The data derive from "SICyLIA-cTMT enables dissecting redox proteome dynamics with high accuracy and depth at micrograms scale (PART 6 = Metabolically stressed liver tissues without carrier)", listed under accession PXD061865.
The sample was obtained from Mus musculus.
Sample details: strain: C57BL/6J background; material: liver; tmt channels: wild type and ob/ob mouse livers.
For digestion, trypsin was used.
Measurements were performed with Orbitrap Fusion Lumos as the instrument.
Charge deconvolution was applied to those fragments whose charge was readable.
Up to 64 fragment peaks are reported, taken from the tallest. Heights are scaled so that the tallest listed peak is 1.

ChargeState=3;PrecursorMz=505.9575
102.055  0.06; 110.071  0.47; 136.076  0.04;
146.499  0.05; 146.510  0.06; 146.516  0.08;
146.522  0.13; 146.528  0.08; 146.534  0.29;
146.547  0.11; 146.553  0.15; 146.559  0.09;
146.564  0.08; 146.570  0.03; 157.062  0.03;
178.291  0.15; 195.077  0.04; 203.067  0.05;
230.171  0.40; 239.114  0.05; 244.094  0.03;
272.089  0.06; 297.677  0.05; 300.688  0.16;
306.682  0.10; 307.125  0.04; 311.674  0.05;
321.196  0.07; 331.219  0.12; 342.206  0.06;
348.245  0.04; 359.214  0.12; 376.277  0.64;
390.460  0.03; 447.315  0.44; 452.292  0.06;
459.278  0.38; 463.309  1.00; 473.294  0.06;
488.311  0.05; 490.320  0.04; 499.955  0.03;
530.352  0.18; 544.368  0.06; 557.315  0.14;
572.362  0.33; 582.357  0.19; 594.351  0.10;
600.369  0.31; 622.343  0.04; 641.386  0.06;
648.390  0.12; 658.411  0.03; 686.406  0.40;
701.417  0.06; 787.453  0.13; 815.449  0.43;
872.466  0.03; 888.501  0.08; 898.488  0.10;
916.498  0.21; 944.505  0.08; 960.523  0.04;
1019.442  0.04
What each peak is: y1 = 376.28, y2 = 463.31, y3 = 600.37, y3^2 = 300.69, y4 = 701.42, y6 = 944.51, b1 = 331.22, b2 = 459.28, b3 = 572.36, b4 = 686.41, b5 = 815.45, b6 = 916.50, y3-H2O = 582.36, y4-H2O^2 = 342.21, b6-H2O = 898.49, a3 = 544.37, a4 = 658.41, a5 = 787.45, a6 = 888.50, precursor-H2O^3 = 499.96, int. TH = 239.11, int. NE = 244.09, imm(E) = 102.06, imm(H) = 110.07, intact tag = 230.17
Rank 1: (tmt)-TQLNETHSK(tmt)
Chance of being right: 99%
Elemental formula: C59[13C]8H112N16[15N]2O21